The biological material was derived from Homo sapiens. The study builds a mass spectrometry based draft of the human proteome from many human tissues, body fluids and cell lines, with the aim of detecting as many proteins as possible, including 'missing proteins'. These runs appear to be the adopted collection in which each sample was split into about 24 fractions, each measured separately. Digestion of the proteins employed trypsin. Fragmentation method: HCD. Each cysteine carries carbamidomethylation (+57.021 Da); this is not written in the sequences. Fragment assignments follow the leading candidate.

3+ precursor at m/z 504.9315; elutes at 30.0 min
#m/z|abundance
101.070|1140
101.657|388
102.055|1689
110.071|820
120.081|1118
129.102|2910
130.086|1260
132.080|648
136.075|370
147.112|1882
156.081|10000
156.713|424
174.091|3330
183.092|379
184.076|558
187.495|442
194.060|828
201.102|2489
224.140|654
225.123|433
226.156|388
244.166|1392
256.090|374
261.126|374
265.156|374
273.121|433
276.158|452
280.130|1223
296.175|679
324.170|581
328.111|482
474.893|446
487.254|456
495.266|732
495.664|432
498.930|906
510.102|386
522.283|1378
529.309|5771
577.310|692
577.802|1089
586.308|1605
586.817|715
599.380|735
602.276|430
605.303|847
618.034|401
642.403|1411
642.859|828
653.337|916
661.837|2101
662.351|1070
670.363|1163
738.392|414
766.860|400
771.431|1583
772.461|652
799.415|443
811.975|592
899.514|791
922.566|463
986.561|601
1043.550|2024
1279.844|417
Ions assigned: 147.112 = y1 +K | 276.158 = y2 +E | 529.309 = y4 +PR | 265.156 = y4 2+ | 642.403 = y5 +L | 771.431 = y6 +E | 1043.550 = y9 +GSQ | 522.283 = y9 2+ | 586.308 = y10 2+ +Q | 642.859 = y11 2+ +L | 129.102 = y1-H2O | 130.086 = y1-NH3 | 577.310 = y10-H2O 2+ | 577.802 = y10-NH3 2+ | 324.170 = b2-H2O | 201.102 = a1 | 498.930 = parent-H2O 3+ | 273.121 = int QGS | 101.070 = immonium Q | 102.055 = immonium E
Peptide matches:
* [Acetyl]-WLQGSQELPREK	99%
Precursor mass error: -0.4 ppm
Neutral mass: 1511.773 Da